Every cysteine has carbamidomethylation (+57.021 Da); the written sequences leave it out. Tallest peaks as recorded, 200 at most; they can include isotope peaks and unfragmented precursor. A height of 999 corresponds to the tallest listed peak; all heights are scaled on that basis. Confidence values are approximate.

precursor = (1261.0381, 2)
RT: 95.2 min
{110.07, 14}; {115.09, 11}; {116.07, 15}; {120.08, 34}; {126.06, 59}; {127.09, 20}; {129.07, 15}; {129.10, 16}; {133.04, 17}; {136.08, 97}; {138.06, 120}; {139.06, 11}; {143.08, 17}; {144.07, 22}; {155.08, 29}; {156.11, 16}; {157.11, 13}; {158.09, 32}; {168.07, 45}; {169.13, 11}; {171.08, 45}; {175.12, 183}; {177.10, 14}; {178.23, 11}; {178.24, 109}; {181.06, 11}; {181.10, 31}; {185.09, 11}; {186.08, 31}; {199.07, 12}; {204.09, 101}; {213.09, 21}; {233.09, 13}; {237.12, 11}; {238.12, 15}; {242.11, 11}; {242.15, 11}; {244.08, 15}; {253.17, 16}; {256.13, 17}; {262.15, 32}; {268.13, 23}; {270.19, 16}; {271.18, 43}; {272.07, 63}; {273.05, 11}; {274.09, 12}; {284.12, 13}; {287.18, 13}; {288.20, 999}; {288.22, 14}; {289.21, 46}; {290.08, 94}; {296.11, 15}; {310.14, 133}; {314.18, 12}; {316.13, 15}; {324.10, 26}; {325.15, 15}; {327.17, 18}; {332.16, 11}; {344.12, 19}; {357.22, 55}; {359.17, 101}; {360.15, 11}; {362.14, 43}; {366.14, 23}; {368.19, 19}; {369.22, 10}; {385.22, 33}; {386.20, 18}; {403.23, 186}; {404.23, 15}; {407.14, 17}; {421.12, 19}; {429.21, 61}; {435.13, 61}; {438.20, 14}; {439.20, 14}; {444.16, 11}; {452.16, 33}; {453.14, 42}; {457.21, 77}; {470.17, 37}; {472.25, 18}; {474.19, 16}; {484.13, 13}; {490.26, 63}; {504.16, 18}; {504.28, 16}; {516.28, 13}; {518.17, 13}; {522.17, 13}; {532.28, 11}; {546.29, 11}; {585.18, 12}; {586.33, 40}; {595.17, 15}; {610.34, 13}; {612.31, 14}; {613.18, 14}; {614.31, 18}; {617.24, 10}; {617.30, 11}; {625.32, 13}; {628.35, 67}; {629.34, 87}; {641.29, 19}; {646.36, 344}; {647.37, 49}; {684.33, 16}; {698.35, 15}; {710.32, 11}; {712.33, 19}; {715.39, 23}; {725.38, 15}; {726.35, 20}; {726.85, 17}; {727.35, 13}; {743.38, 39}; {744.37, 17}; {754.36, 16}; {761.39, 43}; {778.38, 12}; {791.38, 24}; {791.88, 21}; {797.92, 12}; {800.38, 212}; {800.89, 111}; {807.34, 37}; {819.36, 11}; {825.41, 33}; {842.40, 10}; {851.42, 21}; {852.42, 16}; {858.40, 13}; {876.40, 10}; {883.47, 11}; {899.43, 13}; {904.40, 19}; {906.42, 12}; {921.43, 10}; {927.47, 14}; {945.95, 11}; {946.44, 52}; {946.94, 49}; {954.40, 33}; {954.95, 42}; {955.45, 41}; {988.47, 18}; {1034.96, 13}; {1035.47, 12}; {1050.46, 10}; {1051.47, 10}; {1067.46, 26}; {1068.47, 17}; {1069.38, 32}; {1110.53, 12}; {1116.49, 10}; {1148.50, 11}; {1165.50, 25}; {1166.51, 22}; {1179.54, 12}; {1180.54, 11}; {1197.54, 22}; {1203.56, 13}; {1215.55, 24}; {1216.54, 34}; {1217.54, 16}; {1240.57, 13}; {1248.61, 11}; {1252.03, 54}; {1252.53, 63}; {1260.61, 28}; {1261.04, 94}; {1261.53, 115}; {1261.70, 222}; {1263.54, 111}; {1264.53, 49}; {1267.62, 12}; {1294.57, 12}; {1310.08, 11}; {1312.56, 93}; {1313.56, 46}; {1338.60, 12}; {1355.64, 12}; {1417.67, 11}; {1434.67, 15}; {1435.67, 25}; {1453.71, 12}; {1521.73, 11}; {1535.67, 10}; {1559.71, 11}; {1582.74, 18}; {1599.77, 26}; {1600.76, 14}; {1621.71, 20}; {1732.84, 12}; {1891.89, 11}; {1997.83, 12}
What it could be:
- ECYCPPDFPSALYCDSRN[Deamidated]LR, probability 0.99
Molecular formula: C107H157N29O36S3; Mass error: +4.3 ppm; Share of listed intensity explained: 59%; Bonds covered: 12 of 19; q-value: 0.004; Species: Homo sapiens; Precursor neutral mass: 2520.062 Da; Residues whose order the peaks leave open: E1-C2, P6-D7, S10-C14, S16-R17
Interpreted peaks:
288.20	y2
646.36	y5
800.38	y13 2+
403.23	y3
175.12	y1
310.14	PPD internal
1261.53	precursor 2+ isotope
800.89	y13 2+ isotope
359.17	DSR internal
136.08	immonium Y
290.08	b2
1261.04	precursor 2+
629.34	y5-NH3
457.21	PPDF internal
628.35	y5-H2O
1252.53	precursor-H2O 2+ isotope
272.07	b2-H2O
435.13	b3-H2O
1252.03	precursor-H2O 2+
946.44	y16-NH3 2+
946.94	y16-NH3 2+ isotope
647.37	y5 isotope
289.21	y2 isotope
761.39	y6
271.18	y2-NH3
453.14	b3
954.95	y16 2+
955.45	y16 2+ isotope
743.38	y6-H2O
470.17	CPPD internal
120.08	immonium F
385.22	y3-H2O
1069.38	b8
158.09	y1-NH3
1599.77	y13
1067.46	y8-NH3
324.10	CY internal
1435.67	y12-NH3
791.38	y13-H2O 2+
213.09	PD internal
791.88	y13-H2O 2+ isotope
641.29	PPDFPS internal
904.40	y7-NH3
472.25	SRN[Deamidated]L internal
386.20	y3-NH3
1582.74	y13-NH3
256.13	PSA internal
133.04	immonium C(cam)
1068.47	y8-NH3 isotope
744.37	y6-NH3
474.19	DSRN[Deamidated] internal
270.19	y2-H2O
238.12	PSA-H2O internal
595.17	b4-H2O
296.11	CY-CO internal
404.23	y3 isotope
613.18	b4
1600.76	y13 isotope
484.13	CYC internal
1034.96	y17 2+
157.11	y1-H2O
1035.47	y17 2+ isotope
1355.64	y11
906.42	y15 2+
585.18	a4
945.95	y16-H2O 2+
185.09	PS internal
532.28	PSALY internal
332.16	FPS internal
369.22	PSAL internal
1116.49	y18 2+

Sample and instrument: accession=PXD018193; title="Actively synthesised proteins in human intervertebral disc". This sample is of Homo sapiens origin. Proteins were cut into peptides with trypsin. The peptide ions were fragmented by HCD; the mass spectrometer was Orbitrap Fusion Lumos.